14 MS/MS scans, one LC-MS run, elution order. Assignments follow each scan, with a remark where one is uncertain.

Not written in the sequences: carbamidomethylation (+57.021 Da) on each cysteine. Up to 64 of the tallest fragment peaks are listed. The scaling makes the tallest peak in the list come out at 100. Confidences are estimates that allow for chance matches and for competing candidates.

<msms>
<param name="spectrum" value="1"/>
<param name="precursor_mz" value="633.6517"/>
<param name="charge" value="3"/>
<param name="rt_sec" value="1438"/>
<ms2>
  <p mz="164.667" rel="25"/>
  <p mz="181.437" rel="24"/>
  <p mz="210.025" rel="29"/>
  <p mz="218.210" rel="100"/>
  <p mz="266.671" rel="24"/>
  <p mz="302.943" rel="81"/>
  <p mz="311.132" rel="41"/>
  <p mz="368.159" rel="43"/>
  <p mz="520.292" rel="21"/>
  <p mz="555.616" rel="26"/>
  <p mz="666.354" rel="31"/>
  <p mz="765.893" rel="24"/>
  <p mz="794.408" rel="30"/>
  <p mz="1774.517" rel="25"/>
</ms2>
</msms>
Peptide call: VDHDTIIDATKCGNLAR [60%]; else other [40%]
Precursor neutral mass: 1897.933 Da
Annotation:
| m/z | ion |
|---|---|
| 666.35 | y(12)++ |
| 765.89 | y(14)-NH3++ |
| 794.41 | b(7)+ |

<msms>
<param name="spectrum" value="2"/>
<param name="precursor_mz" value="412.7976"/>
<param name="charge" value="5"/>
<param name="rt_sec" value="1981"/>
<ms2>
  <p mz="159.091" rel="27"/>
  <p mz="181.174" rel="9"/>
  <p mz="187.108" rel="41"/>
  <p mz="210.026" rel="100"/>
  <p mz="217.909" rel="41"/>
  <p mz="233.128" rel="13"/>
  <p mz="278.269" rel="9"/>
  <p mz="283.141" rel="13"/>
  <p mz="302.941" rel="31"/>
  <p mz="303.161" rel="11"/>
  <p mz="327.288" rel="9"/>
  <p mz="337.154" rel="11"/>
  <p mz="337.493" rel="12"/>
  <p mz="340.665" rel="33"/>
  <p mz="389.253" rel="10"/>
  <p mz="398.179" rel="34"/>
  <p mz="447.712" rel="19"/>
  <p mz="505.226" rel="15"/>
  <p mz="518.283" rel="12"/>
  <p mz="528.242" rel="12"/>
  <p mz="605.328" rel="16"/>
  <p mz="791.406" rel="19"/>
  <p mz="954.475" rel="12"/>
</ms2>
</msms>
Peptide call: DVDHRRDDPYWSENKK [90%]
Intensity explained: 33%; Precursor neutral mass: 2058.952 Da; Order taken from the database: D1-D7, S12-E13, N14-K16
Annotation:
| m/z | ion |
|---|---|
| 159.09 | immonium W |
| 187.11 | a(2)+ |
| 337.15 | b(8)+++ |
| 389.25 | y(3)+ |
| 447.71 | b(7)++ |
| 505.23 | b(8)++ |
| 605.33 | y(5)+ |
| 791.41 | y(6)+ |
| 954.48 | y(7)+ |

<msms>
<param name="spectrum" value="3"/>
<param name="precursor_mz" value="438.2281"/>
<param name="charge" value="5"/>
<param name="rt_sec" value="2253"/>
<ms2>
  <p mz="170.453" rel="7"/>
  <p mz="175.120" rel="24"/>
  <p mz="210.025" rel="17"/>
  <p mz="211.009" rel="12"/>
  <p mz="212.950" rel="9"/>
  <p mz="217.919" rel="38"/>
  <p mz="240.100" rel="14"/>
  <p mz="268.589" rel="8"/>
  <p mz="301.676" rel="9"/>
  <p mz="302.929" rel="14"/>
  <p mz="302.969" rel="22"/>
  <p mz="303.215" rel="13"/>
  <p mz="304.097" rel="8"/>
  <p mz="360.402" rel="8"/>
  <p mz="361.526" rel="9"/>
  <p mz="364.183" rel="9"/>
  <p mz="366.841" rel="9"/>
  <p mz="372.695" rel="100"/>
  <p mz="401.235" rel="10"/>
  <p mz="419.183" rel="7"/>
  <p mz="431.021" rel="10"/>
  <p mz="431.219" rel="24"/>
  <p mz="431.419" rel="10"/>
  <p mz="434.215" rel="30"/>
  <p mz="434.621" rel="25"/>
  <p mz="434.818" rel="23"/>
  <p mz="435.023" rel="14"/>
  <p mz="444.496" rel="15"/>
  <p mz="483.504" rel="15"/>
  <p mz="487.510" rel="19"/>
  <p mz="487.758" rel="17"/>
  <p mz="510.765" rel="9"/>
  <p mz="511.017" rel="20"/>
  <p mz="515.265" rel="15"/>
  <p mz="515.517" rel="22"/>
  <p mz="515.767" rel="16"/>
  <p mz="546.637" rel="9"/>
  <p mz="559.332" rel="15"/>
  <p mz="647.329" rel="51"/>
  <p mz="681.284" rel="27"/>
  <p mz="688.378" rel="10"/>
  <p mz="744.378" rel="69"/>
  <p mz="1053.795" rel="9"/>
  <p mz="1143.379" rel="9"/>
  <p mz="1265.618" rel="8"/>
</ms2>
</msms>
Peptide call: no peptide assigned
Precursor neutral mass: 2186.104 Da

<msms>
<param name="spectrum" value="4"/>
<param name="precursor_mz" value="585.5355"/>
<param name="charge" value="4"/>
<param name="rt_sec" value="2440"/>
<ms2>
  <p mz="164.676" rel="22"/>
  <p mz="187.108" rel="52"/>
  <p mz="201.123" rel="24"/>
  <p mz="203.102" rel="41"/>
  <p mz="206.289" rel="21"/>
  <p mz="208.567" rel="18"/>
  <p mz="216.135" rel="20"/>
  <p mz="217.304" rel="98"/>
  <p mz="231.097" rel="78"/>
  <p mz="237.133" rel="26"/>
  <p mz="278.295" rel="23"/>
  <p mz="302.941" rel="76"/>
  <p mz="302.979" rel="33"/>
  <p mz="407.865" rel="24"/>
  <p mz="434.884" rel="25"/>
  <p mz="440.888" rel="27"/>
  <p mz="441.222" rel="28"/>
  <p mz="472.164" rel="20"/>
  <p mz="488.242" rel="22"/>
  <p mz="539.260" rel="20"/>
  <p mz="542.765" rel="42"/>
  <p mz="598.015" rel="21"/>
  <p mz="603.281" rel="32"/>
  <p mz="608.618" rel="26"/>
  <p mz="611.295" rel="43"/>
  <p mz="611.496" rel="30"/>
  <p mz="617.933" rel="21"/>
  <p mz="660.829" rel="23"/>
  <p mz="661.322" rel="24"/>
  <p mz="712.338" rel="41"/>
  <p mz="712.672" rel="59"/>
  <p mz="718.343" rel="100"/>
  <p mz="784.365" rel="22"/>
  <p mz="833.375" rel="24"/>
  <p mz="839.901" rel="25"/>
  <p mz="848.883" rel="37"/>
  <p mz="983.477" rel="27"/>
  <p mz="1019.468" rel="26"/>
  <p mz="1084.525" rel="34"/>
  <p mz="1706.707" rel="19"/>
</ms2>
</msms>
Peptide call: SVTEVKEMDVHTGSNSEKFSK [90%]
Intensity explained: 34%; Precursor neutral mass: 2338.113 Da; Order taken from the database: S1-V2, T3-V5, K6-M8, G13-K21
Annotation:
| m/z | ion |
|---|---|
| 187.11 | b(2)+ |
| 216.14 | y(2)-H2O+ |
| 407.87 | y(11)+++ |
| 440.89 | y(12)+++ |
| 441.22 | y(12)+++ iso1 |
| 542.77 | y(10)++ |
| 608.62 | y(16)+++ |
| 611.30 | y(11)++ |
| 660.83 | y(12)++ |
| 718.34 | y(13)++ |
| 983.48 | y(9)+ |
| 1019.47 | b(9)+ |
| 1084.53 | y(10)+ |

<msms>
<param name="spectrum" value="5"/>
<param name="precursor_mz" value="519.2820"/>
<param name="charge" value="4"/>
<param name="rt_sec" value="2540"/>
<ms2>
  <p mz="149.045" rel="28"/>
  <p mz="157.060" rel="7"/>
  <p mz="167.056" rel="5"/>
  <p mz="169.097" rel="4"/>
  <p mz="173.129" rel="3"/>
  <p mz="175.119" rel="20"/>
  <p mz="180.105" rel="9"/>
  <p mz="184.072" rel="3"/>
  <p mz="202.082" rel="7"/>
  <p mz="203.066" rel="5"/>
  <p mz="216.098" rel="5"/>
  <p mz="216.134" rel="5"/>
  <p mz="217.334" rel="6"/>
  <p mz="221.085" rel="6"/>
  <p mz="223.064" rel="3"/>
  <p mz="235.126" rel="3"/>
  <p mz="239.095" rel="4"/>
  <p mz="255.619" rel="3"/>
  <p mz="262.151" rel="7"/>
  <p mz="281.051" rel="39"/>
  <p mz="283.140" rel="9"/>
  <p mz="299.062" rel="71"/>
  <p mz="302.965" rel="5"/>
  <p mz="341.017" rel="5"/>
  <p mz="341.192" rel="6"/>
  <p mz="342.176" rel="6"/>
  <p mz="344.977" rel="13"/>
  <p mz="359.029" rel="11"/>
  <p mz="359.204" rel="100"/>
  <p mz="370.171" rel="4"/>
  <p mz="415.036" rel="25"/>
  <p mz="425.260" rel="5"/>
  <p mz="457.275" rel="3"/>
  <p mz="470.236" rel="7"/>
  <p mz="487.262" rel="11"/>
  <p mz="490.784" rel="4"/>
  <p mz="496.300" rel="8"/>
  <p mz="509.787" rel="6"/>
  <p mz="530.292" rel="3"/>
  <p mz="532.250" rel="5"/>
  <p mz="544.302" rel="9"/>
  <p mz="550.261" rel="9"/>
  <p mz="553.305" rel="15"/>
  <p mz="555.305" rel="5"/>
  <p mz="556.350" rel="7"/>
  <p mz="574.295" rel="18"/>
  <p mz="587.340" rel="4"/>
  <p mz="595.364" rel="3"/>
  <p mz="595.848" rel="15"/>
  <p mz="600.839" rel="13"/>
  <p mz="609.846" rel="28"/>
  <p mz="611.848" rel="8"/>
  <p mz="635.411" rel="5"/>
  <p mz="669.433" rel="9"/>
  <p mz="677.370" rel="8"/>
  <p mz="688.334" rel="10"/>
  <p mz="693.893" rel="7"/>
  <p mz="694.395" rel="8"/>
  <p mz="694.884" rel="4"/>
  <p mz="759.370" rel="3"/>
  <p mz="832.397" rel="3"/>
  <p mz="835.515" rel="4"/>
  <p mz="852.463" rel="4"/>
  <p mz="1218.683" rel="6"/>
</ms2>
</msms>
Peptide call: LSKQVLPHDSLPANSQPSR [99%]
Intensity explained: 53%; Precursor neutral mass: 2073.099 Da; Order taken from the database: L1-Q4, P7-D9
Annotation:
| m/z | ion |
|---|---|
| 169.10 | int PA |
| 173.13 | a(2)+ |
| 175.12 | y(1)+ |
| 180.11 | y(3)++ |
| 184.07 | int NS-H2O |
| 202.08 | int NS |
| 203.07 | int DS |
| 216.10 | int SQ |
| 216.13 | int SK |
| 262.15 | y(2)+ |
| 283.14 | int PAN |
| 341.19 | y(3)-H2O+ |
| 342.18 | y(3)-NH3+ |
| 359.20 | y(3)+ |
| 370.17 | int PANS |
| 457.28 | b(4)+ |
| 470.24 | y(4)-NH3+ |
| 487.26 | y(4)+ |
| 509.79 | b(9)++ |
| 544.30 | b(10)-H2O++ |
| 550.26 | int PHDSL |
| 553.31 | b(10)++ |
| 556.35 | b(5)+ |
| 574.30 | y(5)+ |
| 600.84 | b(11)-H2O++ |
| 609.85 | b(11)++ |
| 669.43 | b(6)+ |
| 688.33 | y(6)+ |
| 693.89 | b(13)++ |
| 694.40 | b(13)++ iso1 |
| 759.37 | y(7)+ |
| 1218.68 | b(11)+ |

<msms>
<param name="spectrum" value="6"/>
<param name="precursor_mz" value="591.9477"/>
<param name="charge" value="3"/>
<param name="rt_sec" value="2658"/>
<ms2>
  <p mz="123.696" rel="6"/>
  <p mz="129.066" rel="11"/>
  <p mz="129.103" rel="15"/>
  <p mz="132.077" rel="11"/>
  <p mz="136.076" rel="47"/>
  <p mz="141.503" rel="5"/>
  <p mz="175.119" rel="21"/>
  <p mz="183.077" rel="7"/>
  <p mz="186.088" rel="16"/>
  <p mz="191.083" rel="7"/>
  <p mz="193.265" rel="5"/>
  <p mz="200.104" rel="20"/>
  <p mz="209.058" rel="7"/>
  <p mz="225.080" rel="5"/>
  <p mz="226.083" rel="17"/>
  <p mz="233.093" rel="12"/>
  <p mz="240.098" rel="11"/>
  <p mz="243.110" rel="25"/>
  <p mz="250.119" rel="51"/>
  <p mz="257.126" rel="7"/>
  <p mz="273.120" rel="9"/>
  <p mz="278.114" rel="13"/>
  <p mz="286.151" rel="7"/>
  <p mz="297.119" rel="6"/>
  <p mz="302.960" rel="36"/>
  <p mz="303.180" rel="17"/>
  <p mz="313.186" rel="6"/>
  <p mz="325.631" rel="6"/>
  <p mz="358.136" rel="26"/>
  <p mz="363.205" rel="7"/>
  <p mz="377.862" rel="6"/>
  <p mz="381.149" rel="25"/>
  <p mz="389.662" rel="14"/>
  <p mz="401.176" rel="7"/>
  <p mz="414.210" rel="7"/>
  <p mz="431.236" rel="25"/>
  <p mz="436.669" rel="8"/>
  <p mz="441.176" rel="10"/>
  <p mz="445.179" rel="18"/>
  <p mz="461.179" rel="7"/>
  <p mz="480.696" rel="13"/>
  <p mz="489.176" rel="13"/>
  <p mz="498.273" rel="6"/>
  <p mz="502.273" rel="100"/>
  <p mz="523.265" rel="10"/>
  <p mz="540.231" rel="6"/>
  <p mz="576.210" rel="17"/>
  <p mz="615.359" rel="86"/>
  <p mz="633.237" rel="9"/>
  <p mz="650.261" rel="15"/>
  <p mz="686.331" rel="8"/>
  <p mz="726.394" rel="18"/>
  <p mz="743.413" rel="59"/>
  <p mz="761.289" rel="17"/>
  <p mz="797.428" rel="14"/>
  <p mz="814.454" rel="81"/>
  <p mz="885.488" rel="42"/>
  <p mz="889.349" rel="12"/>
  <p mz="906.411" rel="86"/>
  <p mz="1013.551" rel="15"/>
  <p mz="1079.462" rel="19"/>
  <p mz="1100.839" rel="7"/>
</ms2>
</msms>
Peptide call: NQDMSGQQAAQLAQQR [99%]
Intensity explained: 57%; Precursor neutral mass: 1772.821 Da; Order taken from the database: N1-Q2
Annotation:
| m/z | ion |
|---|---|
| 175.12 | y(1)+ |
| 186.09 | int GQ |
| 200.10 | int QA |
| 226.08 | b(2)-NH3+ |
| 243.11 | b(2)+ |
| 257.13 | int QQ |
| 273.12 | int SGQ |
| 286.15 | y(2)-NH3+ |
| 303.18 | y(2)+ |
| 313.19 | int AQL |
| 358.14 | b(3)+ |
| 401.18 | int SGQQ |
| 414.21 | y(3)-NH3+ |
| 431.24 | y(3)+ |
| 461.18 | a(4)+ |
| 489.18 | b(4)+ |
| 502.27 | y(4)+ |
| 576.21 | b(5)+ |
| 615.36 | y(5)+ |
| 633.24 | b(6)+ |
| 726.39 | y(6)-NH3+ |
| 743.41 | y(6)+ |
| 761.29 | b(7)+ |
| 797.43 | y(7)-NH3+ |
| 814.45 | y(7)+ |
| 885.49 | y(8)+ |
| 889.35 | b(8)+ |
| 1013.55 | y(9)+ |
Probable co-eluting peptide: NYYGYQGYR (2+, m/z 592.26): b(2)+ 278.11, b(3)+ 441.18, y(4)+ 523.27, y(5)+ 686.33, y(7)+ 906.41

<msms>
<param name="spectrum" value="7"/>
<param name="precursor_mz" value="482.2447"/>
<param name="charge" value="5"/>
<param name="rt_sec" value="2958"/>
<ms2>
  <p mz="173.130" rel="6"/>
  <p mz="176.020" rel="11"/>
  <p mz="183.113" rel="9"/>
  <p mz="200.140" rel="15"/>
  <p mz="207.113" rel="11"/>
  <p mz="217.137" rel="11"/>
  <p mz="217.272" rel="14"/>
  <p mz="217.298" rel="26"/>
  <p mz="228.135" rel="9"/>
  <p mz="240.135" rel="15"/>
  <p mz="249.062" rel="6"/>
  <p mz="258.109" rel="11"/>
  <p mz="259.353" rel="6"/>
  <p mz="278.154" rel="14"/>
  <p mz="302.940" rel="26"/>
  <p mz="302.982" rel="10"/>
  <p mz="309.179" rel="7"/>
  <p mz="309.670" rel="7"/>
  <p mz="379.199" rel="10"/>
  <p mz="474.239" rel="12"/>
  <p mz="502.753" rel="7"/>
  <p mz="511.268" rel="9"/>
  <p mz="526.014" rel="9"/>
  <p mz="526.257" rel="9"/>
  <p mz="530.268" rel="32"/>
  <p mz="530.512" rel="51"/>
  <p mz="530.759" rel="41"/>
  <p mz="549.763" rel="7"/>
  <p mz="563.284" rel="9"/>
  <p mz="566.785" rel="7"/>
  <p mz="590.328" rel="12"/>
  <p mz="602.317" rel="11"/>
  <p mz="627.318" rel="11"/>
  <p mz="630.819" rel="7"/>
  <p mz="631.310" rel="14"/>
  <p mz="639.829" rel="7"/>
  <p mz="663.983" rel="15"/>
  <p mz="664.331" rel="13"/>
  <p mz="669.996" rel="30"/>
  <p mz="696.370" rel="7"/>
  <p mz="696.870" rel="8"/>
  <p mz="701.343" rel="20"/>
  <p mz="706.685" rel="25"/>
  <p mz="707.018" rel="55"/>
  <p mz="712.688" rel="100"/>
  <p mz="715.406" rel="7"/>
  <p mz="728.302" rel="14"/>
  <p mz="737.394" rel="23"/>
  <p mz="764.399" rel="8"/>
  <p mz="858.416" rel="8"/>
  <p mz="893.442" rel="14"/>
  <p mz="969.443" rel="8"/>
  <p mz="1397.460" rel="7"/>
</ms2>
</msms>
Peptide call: TGIQEMREALQEKEEQKTMK [90%]
Intensity explained: 31%; Precursor neutral mass: 2406.187 Da; Order taken from the database: T1-I3, E5-A9, Q11-E12, E15-K17, M19-K20
Annotation:
| m/z | ion |
|---|---|
| 278.15 | y(2)+ |
| 309.18 | y(5)-H2O++ |
| 309.67 | y(5)-NH3++ |
| 379.20 | y(3)+ |
| 502.75 | y(8)-NH3++ |
| 511.27 | y(8)++ |
| 566.79 | y(9)-H2O++ |
| 630.82 | y(10)-H2O++ |
| 631.31 | y(10)-NH3++ |
| 639.83 | y(10)++ |
| 670.00 | y(16)+++ |
| 696.37 | y(11)++ |
| 696.87 | y(11)++ iso1 |
| 712.69 | y(17)+++ |
| 764.40 | y(6)+ |
| 893.44 | y(7)+ |

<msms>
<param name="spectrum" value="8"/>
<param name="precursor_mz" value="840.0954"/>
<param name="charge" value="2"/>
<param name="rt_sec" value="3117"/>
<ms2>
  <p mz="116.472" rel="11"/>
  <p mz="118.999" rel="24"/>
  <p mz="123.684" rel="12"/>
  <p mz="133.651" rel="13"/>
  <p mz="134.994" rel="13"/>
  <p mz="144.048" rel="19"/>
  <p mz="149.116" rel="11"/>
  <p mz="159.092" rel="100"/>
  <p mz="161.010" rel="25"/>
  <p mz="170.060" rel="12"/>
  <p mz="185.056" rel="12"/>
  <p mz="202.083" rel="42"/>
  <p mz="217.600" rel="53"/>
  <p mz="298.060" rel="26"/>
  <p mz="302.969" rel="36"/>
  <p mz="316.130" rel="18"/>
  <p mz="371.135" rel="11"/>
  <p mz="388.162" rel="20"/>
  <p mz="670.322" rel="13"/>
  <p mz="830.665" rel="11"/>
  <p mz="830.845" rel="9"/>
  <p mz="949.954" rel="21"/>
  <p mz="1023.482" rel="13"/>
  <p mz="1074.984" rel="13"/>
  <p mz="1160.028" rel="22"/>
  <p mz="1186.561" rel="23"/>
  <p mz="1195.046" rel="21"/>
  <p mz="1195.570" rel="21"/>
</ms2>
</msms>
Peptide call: unidentified
Precursor neutral mass: 1678.176 Da

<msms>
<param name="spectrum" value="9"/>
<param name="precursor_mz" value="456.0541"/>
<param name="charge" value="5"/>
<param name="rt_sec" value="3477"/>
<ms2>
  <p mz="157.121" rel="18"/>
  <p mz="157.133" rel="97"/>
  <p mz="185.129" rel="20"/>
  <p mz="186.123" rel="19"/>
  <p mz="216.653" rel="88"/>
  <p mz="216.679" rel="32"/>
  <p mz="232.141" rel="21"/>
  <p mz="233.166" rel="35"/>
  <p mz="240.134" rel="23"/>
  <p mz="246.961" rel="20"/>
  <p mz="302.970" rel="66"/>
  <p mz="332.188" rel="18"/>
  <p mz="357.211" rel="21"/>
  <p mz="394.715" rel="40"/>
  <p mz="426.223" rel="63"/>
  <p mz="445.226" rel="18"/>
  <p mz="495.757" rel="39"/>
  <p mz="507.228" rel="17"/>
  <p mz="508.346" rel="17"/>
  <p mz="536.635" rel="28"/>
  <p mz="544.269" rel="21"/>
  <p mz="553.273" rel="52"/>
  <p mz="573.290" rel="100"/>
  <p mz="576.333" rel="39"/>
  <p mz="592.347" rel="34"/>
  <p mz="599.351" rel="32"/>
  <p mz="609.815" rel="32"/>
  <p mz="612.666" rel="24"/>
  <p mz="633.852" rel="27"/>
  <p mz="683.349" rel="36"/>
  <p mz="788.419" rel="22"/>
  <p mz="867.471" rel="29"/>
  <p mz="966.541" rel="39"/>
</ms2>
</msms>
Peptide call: ALEKIDLKFIDTTSKFGHGR [90%]
Intensity explained: 48%; Precursor neutral mass: 2275.234 Da; Order taken from the database: A1-L2, E3-K8, S14-K15, G17-H18, G19-R20
Annotation:
| m/z | ion |
|---|---|
| 157.13 | a(2)+ |
| 185.13 | b(2)+ |
| 232.14 | y(2)+ |
| 357.21 | int KID |
| 394.72 | y(7)++ |
| 426.22 | y(4)+ |
| 495.76 | y(9)++ |
| 544.27 | y(10)-H2O++ |
| 553.27 | y(10)++ |
| 573.29 | y(5)+ |
| 609.82 | y(11)++ |
| 683.35 | y(12)++ |
| 788.42 | y(7)+ |

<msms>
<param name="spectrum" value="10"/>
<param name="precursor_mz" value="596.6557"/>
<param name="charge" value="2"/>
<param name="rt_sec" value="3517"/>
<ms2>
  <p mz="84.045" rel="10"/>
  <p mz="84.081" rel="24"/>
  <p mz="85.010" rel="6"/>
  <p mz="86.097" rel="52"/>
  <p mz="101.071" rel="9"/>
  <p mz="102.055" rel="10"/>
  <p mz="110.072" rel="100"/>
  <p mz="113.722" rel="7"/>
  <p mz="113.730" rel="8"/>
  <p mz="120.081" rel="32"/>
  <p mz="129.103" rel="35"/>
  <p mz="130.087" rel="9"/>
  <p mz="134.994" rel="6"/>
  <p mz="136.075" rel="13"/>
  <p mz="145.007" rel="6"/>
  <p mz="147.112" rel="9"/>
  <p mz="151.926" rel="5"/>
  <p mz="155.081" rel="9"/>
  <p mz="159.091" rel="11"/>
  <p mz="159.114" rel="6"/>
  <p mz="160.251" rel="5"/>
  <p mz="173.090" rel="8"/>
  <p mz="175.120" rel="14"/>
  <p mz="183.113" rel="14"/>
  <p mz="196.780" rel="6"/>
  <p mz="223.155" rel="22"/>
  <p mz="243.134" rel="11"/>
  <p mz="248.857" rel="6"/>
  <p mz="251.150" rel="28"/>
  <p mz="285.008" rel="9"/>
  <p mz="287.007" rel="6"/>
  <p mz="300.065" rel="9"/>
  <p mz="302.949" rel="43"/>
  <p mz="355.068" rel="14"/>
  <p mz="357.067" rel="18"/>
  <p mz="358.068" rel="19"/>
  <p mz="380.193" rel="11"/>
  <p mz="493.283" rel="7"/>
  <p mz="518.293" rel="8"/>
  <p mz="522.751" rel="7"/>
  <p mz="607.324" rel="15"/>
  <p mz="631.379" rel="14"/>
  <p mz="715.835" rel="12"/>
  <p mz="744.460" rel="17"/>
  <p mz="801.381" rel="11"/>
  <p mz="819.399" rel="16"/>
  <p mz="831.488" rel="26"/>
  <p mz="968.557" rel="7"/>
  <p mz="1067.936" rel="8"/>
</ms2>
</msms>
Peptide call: not identified
Precursor neutral mass: 1191.297 Da
Several fragments fit a peptide of similar m/z: HLEINPDHSIIETLR (3+, m/z 596.32): y(1)+ 175.12, b(2)+ 251.15, b(3)+ 380.19, y(4)+ 518.29, b(5)+ 607.32, y(5)+ 631.38, y(6)+ 744.46, b(7)+ 819.40, y(7)+ 831.49, y(8)+ 968.56

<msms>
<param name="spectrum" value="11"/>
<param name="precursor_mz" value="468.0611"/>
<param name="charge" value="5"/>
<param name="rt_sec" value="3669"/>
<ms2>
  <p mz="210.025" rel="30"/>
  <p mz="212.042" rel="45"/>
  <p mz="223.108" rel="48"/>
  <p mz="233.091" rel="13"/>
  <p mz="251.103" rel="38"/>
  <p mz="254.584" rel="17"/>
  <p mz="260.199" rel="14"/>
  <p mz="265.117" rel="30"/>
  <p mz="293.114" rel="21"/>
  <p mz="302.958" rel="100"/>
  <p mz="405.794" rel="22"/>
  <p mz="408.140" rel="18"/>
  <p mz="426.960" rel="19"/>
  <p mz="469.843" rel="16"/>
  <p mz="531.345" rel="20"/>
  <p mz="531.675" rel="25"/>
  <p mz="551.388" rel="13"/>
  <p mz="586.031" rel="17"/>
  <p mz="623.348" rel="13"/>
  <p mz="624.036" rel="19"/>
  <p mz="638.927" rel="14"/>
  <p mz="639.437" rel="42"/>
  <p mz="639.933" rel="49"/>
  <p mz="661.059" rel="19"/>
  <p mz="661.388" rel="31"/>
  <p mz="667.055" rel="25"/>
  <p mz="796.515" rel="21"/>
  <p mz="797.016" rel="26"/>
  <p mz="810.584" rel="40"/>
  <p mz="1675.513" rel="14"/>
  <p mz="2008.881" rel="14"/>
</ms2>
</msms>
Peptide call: SSYEDYADKPLEKPLKLVLK [90%]
Intensity explained: 41%; Precursor neutral mass: 2335.269 Da; Order taken from the database: S1-Y3, D5-Y6, A7-K9, P10-E12, P14-V18, L19-K20
Annotation:
| m/z | ion |
|---|---|
| 260.20 | y(2)+ |
| 405.79 | y(7)++ |
| 408.14 | int YED |
| 469.84 | y(8)++ |
| 531.35 | y(14)+++ |
| 531.68 | y(14)+++ iso1 |
| 624.04 | y(16)+++ |
| 639.44 | y(11)++ |
| 639.93 | y(11)++ iso1 |
| 667.06 | y(17)+++ |
| 796.52 | y(14)++ |
| 797.02 | y(14)++ iso1 |
| 810.58 | y(7)+ |

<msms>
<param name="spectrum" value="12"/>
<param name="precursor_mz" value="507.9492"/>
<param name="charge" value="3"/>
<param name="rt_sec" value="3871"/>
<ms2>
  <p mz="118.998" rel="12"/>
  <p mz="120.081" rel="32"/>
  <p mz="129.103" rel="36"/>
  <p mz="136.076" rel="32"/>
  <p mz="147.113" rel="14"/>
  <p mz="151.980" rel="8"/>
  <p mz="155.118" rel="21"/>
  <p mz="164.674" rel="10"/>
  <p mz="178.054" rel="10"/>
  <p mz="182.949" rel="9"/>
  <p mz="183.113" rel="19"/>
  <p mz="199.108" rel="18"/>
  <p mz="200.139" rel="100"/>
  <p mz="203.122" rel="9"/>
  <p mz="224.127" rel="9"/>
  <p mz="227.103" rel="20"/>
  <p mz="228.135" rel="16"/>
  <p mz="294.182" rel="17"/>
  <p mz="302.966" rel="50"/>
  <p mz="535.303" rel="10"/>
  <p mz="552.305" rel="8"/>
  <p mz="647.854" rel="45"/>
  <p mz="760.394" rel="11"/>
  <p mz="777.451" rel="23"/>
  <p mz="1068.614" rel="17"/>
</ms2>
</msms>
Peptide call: NLPEYKELLQFK [90%]
Intensity explained: 68%; Precursor neutral mass: 1520.826 Da; Order taken from the database: N1-L2, P3-E4, Y5-K6, E7-Q10
Annotation:
| m/z | ion |
|---|---|
| 120.08 | immonium F |
| 129.10 | y(1)-H2O+ |
| 136.08 | immonium Y |
| 147.11 | y(1)+ |
| 199.11 | int PE-CO |
| 200.14 | a(2)+ |
| 227.10 | int PE |
| 228.14 | b(2)+ |
| 294.18 | y(2)+ |
| 647.85 | y(10)++ |
| 760.39 | int PEYKEL |
| 777.45 | y(6)+ |
| 1068.61 | y(8)+ |

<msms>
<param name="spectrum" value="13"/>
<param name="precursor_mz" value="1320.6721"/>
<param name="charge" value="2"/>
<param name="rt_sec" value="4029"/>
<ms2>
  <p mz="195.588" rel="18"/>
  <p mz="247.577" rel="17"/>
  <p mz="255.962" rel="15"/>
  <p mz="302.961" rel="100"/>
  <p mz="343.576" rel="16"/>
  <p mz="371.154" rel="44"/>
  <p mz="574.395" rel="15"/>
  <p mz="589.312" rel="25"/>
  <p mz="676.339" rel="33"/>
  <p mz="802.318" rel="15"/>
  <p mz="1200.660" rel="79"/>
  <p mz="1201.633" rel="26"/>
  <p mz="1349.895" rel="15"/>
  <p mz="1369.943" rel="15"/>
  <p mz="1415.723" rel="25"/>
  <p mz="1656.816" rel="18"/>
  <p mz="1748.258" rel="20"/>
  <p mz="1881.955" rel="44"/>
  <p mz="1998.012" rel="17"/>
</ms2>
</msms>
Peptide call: SSTLPSADPQLQSQPSLNLSPVMSR [60%]; else other [40%]
Precursor neutral mass: 2639.330 Da
Annotation:
| m/z | ion |
|---|---|
| 371.15 | int PSAD |
| 589.31 | y(5)+ |
| 676.34 | y(6)+ |
| 1200.66 | y(11)+ |
| 1415.72 | y(13)+ |
| 1881.96 | y(17)+ |

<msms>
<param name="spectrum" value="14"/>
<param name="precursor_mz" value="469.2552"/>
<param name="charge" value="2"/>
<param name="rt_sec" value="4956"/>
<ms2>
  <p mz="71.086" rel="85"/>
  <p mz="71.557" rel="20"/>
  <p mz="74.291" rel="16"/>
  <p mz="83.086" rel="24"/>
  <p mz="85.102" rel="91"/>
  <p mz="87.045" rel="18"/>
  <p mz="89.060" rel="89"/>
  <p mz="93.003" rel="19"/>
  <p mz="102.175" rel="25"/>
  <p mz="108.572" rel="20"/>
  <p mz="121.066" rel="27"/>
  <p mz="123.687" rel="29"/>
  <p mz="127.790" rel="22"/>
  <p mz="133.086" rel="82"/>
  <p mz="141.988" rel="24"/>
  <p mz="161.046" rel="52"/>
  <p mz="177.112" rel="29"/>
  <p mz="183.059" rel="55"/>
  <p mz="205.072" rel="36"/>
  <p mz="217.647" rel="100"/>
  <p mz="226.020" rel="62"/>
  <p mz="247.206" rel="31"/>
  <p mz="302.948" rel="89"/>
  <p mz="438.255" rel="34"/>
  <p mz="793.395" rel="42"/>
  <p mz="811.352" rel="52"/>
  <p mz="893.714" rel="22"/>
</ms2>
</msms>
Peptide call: unknown
Precursor neutral mass: 936.496 Da

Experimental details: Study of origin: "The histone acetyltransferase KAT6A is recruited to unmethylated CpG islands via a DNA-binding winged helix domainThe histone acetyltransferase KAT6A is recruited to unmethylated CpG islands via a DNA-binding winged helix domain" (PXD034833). Organism of origin: Homo sapiens. Conditions of this sample: strain: HEK293; material: cells; extract: FLAG immunoprecipitation. Digestion: trypsin. Mass spectrometer Q Exactive HF, fragmentation HCD.